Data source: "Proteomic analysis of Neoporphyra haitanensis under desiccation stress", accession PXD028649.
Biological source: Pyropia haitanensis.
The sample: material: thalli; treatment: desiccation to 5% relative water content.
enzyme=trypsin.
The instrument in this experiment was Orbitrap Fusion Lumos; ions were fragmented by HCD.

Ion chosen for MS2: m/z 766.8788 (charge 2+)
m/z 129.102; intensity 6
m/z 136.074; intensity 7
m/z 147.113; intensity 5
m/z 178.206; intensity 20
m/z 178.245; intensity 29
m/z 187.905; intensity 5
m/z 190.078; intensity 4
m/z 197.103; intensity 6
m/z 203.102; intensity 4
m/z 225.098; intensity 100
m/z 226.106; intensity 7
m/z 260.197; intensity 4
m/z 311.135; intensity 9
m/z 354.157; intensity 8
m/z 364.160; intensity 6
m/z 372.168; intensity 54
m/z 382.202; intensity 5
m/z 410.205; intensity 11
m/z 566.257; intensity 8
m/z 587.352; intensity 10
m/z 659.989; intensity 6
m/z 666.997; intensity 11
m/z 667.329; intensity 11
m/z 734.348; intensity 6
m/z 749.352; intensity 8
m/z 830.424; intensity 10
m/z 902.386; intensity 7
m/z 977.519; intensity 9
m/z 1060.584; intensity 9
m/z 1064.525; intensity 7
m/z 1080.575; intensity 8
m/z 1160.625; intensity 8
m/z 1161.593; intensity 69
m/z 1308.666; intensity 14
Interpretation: SHFPSFAGDNAAALK (0.99)
Mods: none; Chemical formula: C69H101N19O21; Precursor mass error: +0.7 ppm; Backbone bonds with an ion: 9 of 14; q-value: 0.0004
Assigned peaks: y(1) = 147.113, y(2) = 260.197, y(6) = 587.352, y(9) = 830.424, y(10) = 977.519, y(11) = 1064.525, y(12) = 1161.593, y(13) = 1308.666, b(2) = 225.098, b(3) = 372.168, b(11)(2+) = 566.257, y(1)-H2O = 129.102, b(3)-H2O = 354.157, a(2) = 197.103